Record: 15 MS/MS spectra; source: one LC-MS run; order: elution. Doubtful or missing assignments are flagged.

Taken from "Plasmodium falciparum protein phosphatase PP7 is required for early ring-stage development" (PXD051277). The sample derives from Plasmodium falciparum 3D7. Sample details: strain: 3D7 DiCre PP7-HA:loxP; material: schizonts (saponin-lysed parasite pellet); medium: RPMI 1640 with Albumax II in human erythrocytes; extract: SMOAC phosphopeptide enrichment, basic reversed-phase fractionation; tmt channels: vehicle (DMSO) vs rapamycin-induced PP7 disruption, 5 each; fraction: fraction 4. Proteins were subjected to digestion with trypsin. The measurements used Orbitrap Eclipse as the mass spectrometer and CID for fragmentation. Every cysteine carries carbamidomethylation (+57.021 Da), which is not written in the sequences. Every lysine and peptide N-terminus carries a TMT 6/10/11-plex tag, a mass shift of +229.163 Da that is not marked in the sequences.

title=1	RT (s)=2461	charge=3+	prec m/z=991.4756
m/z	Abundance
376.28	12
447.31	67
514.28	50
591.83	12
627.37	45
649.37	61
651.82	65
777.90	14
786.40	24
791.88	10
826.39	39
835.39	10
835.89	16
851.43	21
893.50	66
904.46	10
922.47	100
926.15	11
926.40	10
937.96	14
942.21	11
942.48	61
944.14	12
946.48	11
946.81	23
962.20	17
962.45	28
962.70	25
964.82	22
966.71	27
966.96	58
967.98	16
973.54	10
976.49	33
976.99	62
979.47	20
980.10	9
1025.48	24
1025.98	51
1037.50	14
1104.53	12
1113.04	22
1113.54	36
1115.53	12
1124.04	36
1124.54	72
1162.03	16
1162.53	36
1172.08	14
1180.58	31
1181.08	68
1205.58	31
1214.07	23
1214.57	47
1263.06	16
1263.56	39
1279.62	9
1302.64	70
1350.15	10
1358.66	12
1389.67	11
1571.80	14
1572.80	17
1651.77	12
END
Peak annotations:
y7 922.47
y21²⁺+i 1124.54
y11 1302.64
y22²⁺+i 1181.08
y2 447.31
y11²⁺ 651.82
b18-H3PO4²⁺+i 976.99
y4 649.37
b18²⁺+i 1025.98
b3-H3PO4 514.28
b23-H3PO4²⁺+i 1214.57
b4-H3PO4 627.37
b14-H2O²⁺ 826.39
b23²⁺+i 1263.56
b21-H3PO4²⁺+i 1113.54
b21²⁺+i 1162.53
y21²⁺ 1124.04
b18-H3PO4²⁺ 976.49
y10 1205.58
y22²⁺ 1180.58
b18²⁺ 1025.48
b14-H3PO4²⁺ 786.40
b23-H3PO4²⁺ 1214.07
b21-H3PO4²⁺ 1113.04
y6 851.43
b14-H3PO4+i 1572.80
b21²⁺ 1162.03
b14²⁺+i 835.89
b23²⁺ 1263.06
b14-H3PO4 1571.80
y22-NH3²⁺ 1172.08
y8 1037.50
y21-NH3²⁺ 1115.53
b14-H2O 1651.77
y1 376.28
b9-H3PO4²⁺ 591.83
y12 1389.67
y7-H2O 904.46
b14²⁺ 835.39
b13²⁺ 791.88
Peptide call: SNT(+79.97)LPRSNTSSGASPPADASDSDAK at M+1, weak, 55% or S(+79.97)NTLPRSNTSSGASPPADASDSDAK at M+1, weak, 40%
Protein match: Merozoite surface protein 1 (MSP1, Q8I0U8)
Observed mass: 2971.405 Da (M+1 peak)

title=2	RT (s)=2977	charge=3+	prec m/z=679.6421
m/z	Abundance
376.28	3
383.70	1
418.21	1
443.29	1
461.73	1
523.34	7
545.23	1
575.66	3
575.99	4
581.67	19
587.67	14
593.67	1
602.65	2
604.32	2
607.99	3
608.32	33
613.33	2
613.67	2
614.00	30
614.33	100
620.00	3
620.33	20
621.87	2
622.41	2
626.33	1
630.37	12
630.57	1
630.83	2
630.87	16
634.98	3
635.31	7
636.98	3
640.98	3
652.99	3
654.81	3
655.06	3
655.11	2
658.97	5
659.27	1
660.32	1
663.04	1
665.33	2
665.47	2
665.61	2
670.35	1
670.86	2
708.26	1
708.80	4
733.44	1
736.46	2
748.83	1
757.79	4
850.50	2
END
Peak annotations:
y2 523.34
b10-H3PO4²⁺ 708.80
b10²⁺ 757.79
y1 376.28
y5 850.50
y9-H3PO4²⁺ 665.33
y3 622.41
y4 736.46
b5-H3PO4²⁺ 418.21
b2 443.29
b9-H3PO4²⁺ 659.27
b7-H3PO4²⁺ 545.23
b4²⁺ 383.70
b9²⁺ 708.26
y10-H3PO4²⁺ 748.83
b6-H3PO4²⁺ 461.73
Peptide call: GRS(+79.97)RS(+79.97)SS(+79.97)NNVFK, moderate, 65% or GRS(+79.97)RSS(+79.97)S(+79.97)NNVFK, very weak, 10% or GRS(+79.97)RS(+79.97)S(+79.97)SNNVFK, very weak, 10% or none of these, very weak, 15%
Protein match: GTPase-activating protein, putative (PF3D7_1405100, Q8IM43)
Observed mass: 2035.904 Da

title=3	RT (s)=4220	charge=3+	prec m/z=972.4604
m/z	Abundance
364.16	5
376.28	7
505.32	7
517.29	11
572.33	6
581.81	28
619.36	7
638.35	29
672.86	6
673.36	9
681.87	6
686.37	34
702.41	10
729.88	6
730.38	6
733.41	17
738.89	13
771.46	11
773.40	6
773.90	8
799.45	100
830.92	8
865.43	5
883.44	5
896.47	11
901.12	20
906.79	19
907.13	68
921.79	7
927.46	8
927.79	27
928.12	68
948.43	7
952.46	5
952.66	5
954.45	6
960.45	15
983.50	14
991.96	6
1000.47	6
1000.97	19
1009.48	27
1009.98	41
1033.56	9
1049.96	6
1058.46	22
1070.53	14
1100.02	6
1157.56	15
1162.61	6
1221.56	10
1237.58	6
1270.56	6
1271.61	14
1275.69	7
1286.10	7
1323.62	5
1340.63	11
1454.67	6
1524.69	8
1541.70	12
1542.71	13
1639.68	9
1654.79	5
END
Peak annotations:
b5 799.45
y16-H3PO4²⁺+i 1009.98
b4 686.37
b9²⁺ 638.35
b8²⁺ 581.81
y16-H3PO4²⁺ 1009.48
y16²⁺ 1058.46
y4 733.41
y8 1157.56
y7 1070.53
y6 983.50
y9 1271.61
b11²⁺ 738.89
y12-H3PO4+i 1542.71
y12-H3PO4 1541.70
y10-H3PO4 1340.63
a5 771.46
b7²⁺ 517.29
y5 896.47
b7 1033.56
b10-H2O²⁺+i 673.36
y12 1639.68
b12-H3PO4²⁺+i 773.90
y3 619.36
b9 1275.69
y1 376.28
y2 505.32
b10²⁺ 681.87
b12-H3PO4²⁺ 773.40
b8 1162.61
b11-H2O²⁺+i 730.38
b10-H2O²⁺ 672.86
y16-NH3²⁺ 1049.96
b3 572.33
y11-H3PO4 1454.67
b11-H2O²⁺ 729.88
y13-H3PO4 1654.79
int PHE 364.16
Peptide call: DNINIPHEISNS(+79.97)NSSSYNNEK at M+1, strong, 95% or DNINIPHEIS(+79.97)NSNSSSYNNEK at M+1, very weak, 5%
Backbone bonds with an ion: 17 of 20
Protein match: Protein phosphatase PPM4, putative (PF3D7_1249300, Q8I4U1)
Observed mass: 2914.359 Da (M+1 peak)

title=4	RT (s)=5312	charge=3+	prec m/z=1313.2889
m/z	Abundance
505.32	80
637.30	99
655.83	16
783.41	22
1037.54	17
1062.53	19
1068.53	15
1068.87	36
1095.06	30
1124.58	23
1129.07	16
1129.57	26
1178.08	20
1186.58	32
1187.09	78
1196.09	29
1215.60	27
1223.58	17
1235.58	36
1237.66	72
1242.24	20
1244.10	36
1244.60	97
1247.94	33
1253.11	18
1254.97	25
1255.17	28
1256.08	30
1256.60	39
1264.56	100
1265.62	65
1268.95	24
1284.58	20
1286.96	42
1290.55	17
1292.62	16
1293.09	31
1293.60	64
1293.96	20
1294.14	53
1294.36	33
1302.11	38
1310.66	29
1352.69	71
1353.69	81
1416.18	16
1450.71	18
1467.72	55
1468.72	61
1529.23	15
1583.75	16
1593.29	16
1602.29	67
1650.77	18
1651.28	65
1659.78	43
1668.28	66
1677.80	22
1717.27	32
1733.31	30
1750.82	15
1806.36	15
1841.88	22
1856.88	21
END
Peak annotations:
b3 637.30
b15-H3PO4²⁺+i 1244.60
y9+i 1353.69
y2 505.32
b14-H3PO4²⁺+i 1187.09
y8 1237.66
y9 1352.69
y21²⁺+i 1651.28
b15²⁺+i 1293.60
y10+i 1468.72
y10 1467.72
b14²⁺ 1235.58
b15-H3PO4²⁺ 1244.10
b14-H3PO4²⁺ 1186.58
b15²⁺ 1293.09
b7 1310.66
b13-H3PO4²⁺+i 1129.57
y7 1124.58
y4 783.41
b15-NH3²⁺ 1284.58
y21²⁺ 1650.77
b11²⁺ 1037.54
b7²⁺ 655.83
b13-H3PO4²⁺ 1129.07
Peptide call: YEDSKNDENYKNS(+79.97)DDDINNIYDEK at M+1, strong, 85% or none of these, very weak, 15%
Backbone bonds with an ion: 9 of 23
Protein match: Uncharacterized protein (PF3D7_1345400, A0A5K1K9F6)
Observed mass: 3936.845 Da (M+1 peak)

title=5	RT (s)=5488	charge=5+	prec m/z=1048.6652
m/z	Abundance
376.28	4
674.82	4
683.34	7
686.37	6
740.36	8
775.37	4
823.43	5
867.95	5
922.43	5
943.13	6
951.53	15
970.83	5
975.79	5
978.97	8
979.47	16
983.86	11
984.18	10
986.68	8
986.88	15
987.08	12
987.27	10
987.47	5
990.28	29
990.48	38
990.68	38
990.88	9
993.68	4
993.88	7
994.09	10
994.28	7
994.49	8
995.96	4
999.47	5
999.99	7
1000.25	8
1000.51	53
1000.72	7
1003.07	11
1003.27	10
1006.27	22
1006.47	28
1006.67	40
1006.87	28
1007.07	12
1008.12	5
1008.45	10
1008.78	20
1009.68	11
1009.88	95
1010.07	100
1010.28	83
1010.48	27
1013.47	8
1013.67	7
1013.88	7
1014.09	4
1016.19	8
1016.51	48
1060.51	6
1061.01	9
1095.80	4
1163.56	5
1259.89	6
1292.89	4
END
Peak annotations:
b15²⁺+i 979.47
b16²⁺+i 1061.01
b15²⁺ 978.97
b11²⁺ 740.36
b10²⁺ 683.34
b4 686.37
b16²⁺ 1060.51
b5 823.43
b14²⁺ 922.43
y1 376.28
y18³⁺ 775.37
b10-NH3²⁺ 674.82
Peptide call: NDNIHNNSNINSYNIYPHS(+79.97)DIS(+79.97)SVAHDEFTHSSAS(+79.97)INREK, very weak, 5% or NDNIHNNSNINSYNIYPHS(+79.97)DISS(+79.97)VAHDEFTHSSAS(+79.97)INREK, very weak, 5% or NDNIHNNSNINSYNIYPHSDIS(+79.97)S(+79.97)VAHDEFTHSSAS(+79.97)INREK, very weak, 5% or NDNIHNNSNINSYNIYPHS(+79.97)DIS(+79.97)SVAHDEFTHS(+79.97)SASINREK, very weak, 5% or none of these, moderate, 80%
Observed mass: 5238.290 Da

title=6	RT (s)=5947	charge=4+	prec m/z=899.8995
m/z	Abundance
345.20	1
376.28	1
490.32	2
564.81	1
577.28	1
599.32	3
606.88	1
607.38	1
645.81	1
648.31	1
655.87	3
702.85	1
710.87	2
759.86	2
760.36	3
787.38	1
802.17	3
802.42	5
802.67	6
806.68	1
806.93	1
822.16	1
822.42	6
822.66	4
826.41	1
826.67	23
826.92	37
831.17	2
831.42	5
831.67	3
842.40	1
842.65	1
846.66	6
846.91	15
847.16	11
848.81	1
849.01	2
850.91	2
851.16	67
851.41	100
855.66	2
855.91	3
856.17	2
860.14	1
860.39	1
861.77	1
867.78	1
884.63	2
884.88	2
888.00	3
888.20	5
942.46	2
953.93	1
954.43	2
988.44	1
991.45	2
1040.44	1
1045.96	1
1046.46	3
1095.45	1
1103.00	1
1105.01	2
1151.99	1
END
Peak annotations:
b8²⁺+i 760.36
y7-H3PO4²⁺ 655.87
y6-H3PO4²⁺ 599.32
b13-H3PO4²⁺+i 1046.46
b8²⁺ 759.86
b8-H3PO4²⁺ 710.87
b11²⁺+i 954.43
y2 490.32
y14-H3PO4²⁺ 1105.01
y1 376.28
b3-H3PO4 577.28
b1 345.20
b6²⁺ 645.81
y5²⁺ 564.81
b12-H3PO4²⁺ 988.44
b11²⁺ 953.93
b13-H3PO4²⁺ 1045.96
y6²⁺ 648.31
Peptide call: DYS(+79.97)KEEIDMQES(+79.97)DIS(+79.97)KNS(+79.97)NK, strong, 90%
Backbone bonds with an ion: 8 of 19
Protein match: Uncharacterized protein (PF3D7_0714600, Q8IBV1)
Observed mass: 3595.569 Da

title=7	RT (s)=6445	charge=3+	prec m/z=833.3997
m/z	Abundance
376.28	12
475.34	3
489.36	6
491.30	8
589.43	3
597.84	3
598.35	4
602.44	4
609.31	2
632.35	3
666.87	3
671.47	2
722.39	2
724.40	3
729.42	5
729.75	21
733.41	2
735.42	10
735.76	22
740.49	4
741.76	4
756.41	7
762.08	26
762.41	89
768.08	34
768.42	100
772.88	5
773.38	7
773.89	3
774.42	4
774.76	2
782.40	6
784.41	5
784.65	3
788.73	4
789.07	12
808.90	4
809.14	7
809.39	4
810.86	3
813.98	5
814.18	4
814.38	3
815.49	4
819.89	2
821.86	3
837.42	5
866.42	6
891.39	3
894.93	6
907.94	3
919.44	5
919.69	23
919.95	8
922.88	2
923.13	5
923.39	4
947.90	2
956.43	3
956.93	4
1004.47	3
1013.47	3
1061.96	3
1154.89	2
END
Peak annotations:
y1 376.28
b9-H3PO4²⁺+i 773.38
y9-H3PO4²⁺ 782.40
y2 489.36
b5 837.42
b9-H3PO4²⁺ 772.88
b12-H3PO4²⁺+i 956.93
y3 602.44
b6²⁺+i 598.35
b13²⁺ 1061.96
b7-H3PO4²⁺ 632.35
b6²⁺ 597.84
b9²⁺ 821.86
b12-H3PO4²⁺ 956.43
b3 609.31
b4 722.39
y4-H3PO4 671.47
Peptide call: SYELDKS(+79.97)S(+79.97)NSS(+79.97)IIK, weak, 60% or SYELDKS(+79.97)S(+79.97)NS(+79.97)SIIK, very weak, 25% or none of these, very weak, 15%
Protein match: CWF21 domain-containing protein (PF3D7_1450700, Q8IKW9)
Observed mass: 2497.177 Da

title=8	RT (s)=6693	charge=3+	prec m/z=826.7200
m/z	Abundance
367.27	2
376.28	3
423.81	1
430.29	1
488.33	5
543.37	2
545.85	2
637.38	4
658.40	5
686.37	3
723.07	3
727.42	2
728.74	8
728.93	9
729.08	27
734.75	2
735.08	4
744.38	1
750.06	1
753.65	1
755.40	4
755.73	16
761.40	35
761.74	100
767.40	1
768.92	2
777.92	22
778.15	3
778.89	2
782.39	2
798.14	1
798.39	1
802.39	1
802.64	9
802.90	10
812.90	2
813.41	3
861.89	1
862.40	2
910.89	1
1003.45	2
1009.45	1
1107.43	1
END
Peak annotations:
y4²⁺ 488.33
b4 658.40
y7-H3PO4²⁺ 637.38
y1 376.28
y7²⁺ 686.37
y10-H3PO4²⁺+i 862.40
y5²⁺ 545.85
b5-H3PO4 727.42
y2²⁺ 367.27
b3 543.37
y10-H3PO4²⁺ 861.89
b7-H3PO4 1009.45
b2 430.29
y3²⁺ 423.81
y10²⁺ 910.89
b7 1107.43
Peptide call: SLLDS(+79.97)S(+79.97)DNS(+79.97)DEIKK, strong, 90%
Backbone bonds with an ion: 9 of 13
Protein match: Spindle assembly abnormal protein 4, putative (PF3D7_1458500, Q8IKP6)
Observed mass: 2477.138 Da

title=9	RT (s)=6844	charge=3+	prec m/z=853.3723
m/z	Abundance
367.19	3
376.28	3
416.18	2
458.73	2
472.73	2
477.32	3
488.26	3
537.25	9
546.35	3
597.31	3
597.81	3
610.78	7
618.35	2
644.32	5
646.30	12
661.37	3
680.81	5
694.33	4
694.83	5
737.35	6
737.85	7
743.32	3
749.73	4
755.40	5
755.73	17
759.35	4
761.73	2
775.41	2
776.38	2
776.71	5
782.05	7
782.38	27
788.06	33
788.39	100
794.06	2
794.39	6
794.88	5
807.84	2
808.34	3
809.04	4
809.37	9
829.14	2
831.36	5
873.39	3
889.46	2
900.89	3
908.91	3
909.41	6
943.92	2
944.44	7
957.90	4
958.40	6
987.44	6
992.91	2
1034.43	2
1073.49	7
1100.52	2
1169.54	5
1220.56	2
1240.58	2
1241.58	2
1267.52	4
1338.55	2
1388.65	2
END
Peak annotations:
b8²⁺ 646.30
b6²⁺ 537.25
b10-H3PO4²⁺+i 737.85
b6 1073.49
b5 944.44
b7²⁺ 610.78
b10-H3PO4²⁺ 737.35
b13-H3PO4²⁺+i 909.41
y6 987.44
b13²⁺+i 958.40
y3 644.32
y10-H3PO4²⁺+i 694.83
b4 831.36
y8-H3PO4 1169.54
b9-H3PO4²⁺ 680.81
y10-H3PO4²⁺ 694.33
y8 1267.52
y4 759.35
b13²⁺ 957.90
b13-H3PO4²⁺ 908.91
b6-H3PO4²⁺ 488.26
y3-H3PO4 546.35
y5 873.39
y2 477.32
y4-H3PO4 661.37
b8-H3PO4²⁺+i 597.81
b4-H3PO4²⁺ 367.19
b8-H3PO4²⁺ 597.31
y10²⁺ 743.32
y1 376.28
y11²⁺+i 808.34
b5²⁺ 472.73
y9-H3PO4+i 1241.58
y9-H3PO4 1240.58
y6-H3PO4 889.46
b7 1220.56
y11²⁺ 807.84
y5-H3PO4 775.41
y7 1100.52
b3-H3PO4 618.35
b4²⁺ 416.18
y9 1338.55
Peptide call: RYS(+79.97)DIEFAS(+79.97)LNNDS(+79.97)TK, strong, 90% or RYS(+79.97)DIEFAS(+79.97)LNNDST(+79.97)K, very weak, 5%
Backbone bonds with an ion: 12 of 15
Protein match: Mannose-6-phosphate isomerase, putative (PF3D7_0801800, Q8IAL6)
Observed mass: 2557.095 Da

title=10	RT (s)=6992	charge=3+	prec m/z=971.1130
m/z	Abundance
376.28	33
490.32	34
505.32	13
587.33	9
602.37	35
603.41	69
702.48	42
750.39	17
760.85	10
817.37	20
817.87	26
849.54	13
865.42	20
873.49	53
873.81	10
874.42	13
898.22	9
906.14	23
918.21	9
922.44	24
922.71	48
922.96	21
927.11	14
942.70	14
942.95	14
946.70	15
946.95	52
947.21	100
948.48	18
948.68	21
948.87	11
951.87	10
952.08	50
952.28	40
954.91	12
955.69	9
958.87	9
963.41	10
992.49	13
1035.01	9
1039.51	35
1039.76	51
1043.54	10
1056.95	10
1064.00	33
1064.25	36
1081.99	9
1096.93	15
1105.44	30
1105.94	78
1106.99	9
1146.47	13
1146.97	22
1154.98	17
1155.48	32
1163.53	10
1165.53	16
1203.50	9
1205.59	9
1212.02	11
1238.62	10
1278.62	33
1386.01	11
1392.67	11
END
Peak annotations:
y3 603.41
y4 702.48
y2 490.32
y1 376.28
b9 1278.62
y11²⁺+i 817.87
b5 865.42
y11²⁺ 817.37
b4 750.39
b8 1165.53
y5 849.54
b6-NH3 963.41
b3 587.33
Peptide call: EDLYDN(+0.98)GQINNS(+79.97)CDNFVLNK, strong, 85% or none of these, very weak, 15%
Backbone bonds with an ion: 10 of 19
Protein match: Zinc finger protein, putative (PF3D7_1433400, Q8ILC9)
Observed mass: 2910.317 Da

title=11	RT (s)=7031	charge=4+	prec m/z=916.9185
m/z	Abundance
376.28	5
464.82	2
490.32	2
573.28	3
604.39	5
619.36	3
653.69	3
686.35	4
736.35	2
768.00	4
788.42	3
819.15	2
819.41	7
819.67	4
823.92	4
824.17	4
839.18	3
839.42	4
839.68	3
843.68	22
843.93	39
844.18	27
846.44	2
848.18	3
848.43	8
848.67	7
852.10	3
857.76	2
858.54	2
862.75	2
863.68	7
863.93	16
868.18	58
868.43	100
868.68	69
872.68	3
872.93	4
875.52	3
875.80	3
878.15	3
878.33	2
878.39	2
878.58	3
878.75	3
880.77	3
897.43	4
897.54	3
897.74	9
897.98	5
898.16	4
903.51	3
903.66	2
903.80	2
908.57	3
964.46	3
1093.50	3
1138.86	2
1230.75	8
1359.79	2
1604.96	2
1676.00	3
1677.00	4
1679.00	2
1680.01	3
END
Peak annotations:
y1 376.28
b7 1093.50
y3 619.36
b6 964.46
b3 573.28
b4 736.35
y2 490.32
Peptide call: NNDYLDEYASDS(+79.97)EFLKRS(+79.97)S(+79.97)LENK, very weak, 20% or NNDYLDEYAS(+79.97)DSEFLKRS(+79.97)S(+79.97)LENK, very weak, 20% or NNDYLDEYAS(+79.97)DS(+79.97)EFLKRSS(+79.97)LENK, very weak, 15% or NNDYLDEYAS(+79.97)DS(+79.97)EFLKRS(+79.97)SLENK, very weak, 15% or none of these, very weak, 30%
Observed mass: 3663.645 Da

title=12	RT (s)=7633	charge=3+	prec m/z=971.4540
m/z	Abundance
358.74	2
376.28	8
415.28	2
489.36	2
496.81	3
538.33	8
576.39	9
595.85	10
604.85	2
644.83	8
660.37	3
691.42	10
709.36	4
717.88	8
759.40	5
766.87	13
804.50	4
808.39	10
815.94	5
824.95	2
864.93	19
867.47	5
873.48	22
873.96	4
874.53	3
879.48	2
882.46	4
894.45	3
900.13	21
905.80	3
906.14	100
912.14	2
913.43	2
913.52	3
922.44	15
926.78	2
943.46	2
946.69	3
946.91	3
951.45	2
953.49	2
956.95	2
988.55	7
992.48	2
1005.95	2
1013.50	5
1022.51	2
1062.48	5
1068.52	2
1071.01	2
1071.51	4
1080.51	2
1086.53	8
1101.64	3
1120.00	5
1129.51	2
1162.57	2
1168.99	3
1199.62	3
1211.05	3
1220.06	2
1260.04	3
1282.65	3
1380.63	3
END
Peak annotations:
b10-H3PO4²⁺ 864.93
b11-H3PO4²⁺ 922.44
b8²⁺ 766.87
b9-H3PO4²⁺ 808.39
b6-H3PO4²⁺ 595.85
y4 691.42
y3 576.39
y1 376.28
b6²⁺ 644.83
y7 1086.53
b8-H3PO4²⁺ 717.88
b5-H3PO4²⁺ 538.33
y7-H3PO4 988.55
b14-H3PO4²⁺ 1120.00
b13-H3PO4²⁺ 1062.48
y5 804.50
b7²⁺ 709.36
b7-H3PO4²⁺ 660.37
b16-H2O²⁺ 1260.04
b4²⁺ 496.81
y9-H3PO4 1282.65
b14²⁺ 1168.99
y9 1380.63
y8 1199.62
y8-H3PO4 1101.64
y6-H2O 953.49
b16-H3PO4²⁺ 1220.06
b3²⁺ 415.28
y2 489.36
b12-H3PO4²⁺ 1005.95
y7-H2O 1068.52
b2²⁺ 358.74
Peptide call: KEIYT(+79.97)DEDT(+79.97)IDS(+79.97)IDSLK, very strong, 99%
Backbone bonds with an ion: 13 of 16
Protein match: Uncharacterized protein (PF3D7_1308400, C0H5A6)
Observed mass: 2911.340 Da

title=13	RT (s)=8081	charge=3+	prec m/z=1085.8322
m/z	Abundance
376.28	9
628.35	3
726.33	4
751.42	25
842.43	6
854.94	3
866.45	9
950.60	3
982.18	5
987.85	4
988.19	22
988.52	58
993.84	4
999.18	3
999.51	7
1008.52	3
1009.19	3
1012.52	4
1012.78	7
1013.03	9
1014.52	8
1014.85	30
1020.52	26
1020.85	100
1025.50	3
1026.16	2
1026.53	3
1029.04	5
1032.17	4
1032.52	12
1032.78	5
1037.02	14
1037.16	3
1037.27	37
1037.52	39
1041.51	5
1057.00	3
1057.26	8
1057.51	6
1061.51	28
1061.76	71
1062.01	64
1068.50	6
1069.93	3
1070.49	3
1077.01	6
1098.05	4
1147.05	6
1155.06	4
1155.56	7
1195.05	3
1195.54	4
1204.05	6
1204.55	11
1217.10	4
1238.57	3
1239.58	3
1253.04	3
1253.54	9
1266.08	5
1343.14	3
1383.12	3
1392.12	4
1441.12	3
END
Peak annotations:
y4 751.42
b16-H3PO4²⁺+i 1204.55
y5 866.45
y1 376.28
b16-H3PO4²⁺ 1204.05
b15²⁺ 1195.54
b4 726.33
y8+i 1239.58
b16²⁺ 1253.04
b4-H3PO4 628.35
y8 1238.57
Peptide call: TLS(+79.97)DNLLM(+15.99)KS(+79.97)S(+79.97)IEQDDPYDK, weak, 45% or T(+79.97)LSDNLLM(+15.99)KS(+79.97)S(+79.97)IEQDDPYDK, very weak, 15% or none of these, weak, 40%
Observed mass: 3254.475 Da

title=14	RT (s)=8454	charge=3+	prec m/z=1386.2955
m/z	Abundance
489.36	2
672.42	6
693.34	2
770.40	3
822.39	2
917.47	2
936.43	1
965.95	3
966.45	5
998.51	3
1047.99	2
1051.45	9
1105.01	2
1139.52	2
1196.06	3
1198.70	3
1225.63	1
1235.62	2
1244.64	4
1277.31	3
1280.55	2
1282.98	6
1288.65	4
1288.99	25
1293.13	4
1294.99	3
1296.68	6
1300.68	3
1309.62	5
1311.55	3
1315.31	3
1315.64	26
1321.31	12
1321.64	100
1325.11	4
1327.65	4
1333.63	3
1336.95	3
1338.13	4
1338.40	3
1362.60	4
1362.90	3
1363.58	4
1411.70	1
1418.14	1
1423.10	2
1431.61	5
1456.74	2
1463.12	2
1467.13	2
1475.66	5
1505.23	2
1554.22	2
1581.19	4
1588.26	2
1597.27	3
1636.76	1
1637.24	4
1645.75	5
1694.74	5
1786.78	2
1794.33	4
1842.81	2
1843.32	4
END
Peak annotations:
b7 1051.45
y9 1296.68
y4-H3PO4 672.42
b11-H3PO4 1475.66
b12²⁺+i 966.45
y9-H3PO4 1198.70
y4 770.40
b12²⁺ 965.95
y6 998.51
b5 822.39
b4 693.34
y2 489.36
y8 1225.63
b6 936.43
y10 1411.70
Peptide call: NGYEENDNNT(+79.97)LKYNS(+79.97)IEEDANILDNS(+79.97)LK, strong, 85% or NGYEENDNNT(+79.97)LKY(+79.97)NSIEEDANILDNS(+79.97)LK, very weak, 10%
Backbone bonds with an ion: 11 of 27
Protein match: Tripartite motif protein, putative (PF3D7_1307900, Q8IEN6)
Observed mass: 4155.865 Da

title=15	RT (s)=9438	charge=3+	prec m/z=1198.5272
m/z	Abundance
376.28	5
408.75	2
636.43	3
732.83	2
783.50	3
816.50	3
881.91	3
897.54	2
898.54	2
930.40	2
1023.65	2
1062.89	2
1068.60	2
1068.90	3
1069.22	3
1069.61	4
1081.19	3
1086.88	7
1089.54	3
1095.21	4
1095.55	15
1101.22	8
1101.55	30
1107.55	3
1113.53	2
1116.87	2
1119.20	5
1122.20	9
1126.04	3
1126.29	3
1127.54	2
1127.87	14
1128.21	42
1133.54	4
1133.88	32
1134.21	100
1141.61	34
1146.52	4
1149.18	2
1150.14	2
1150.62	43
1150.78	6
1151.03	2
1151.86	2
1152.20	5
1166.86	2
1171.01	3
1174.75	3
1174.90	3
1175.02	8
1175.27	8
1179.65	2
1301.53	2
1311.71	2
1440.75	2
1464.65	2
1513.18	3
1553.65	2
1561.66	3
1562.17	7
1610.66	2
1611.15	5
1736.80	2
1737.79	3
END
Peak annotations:
y1 376.28
y4 783.50
y3 636.43
b3 816.50
y7 1068.60
b8²⁺ 732.83
y5+i 898.54
y5 897.54
b3²⁺ 408.75
b8 1464.65
Peptide call: KNDS(+79.97)TS(+79.97)NVS(+79.97)NIS(+79.97)EENQGNNFFIK, weak, 40% or KNDST(+79.97)S(+79.97)NVS(+79.97)NIS(+79.97)EENQGNNFFIK, very weak, 20% or KNDS(+79.97)T(+79.97)SNVS(+79.97)NIS(+79.97)EENQGNNFFIK, very weak, 20% or none of these, very weak, 20%
Protein match: Uncharacterized protein (PF3D7_1320700, Q8IEA7)
Observed mass: 3592.560 Da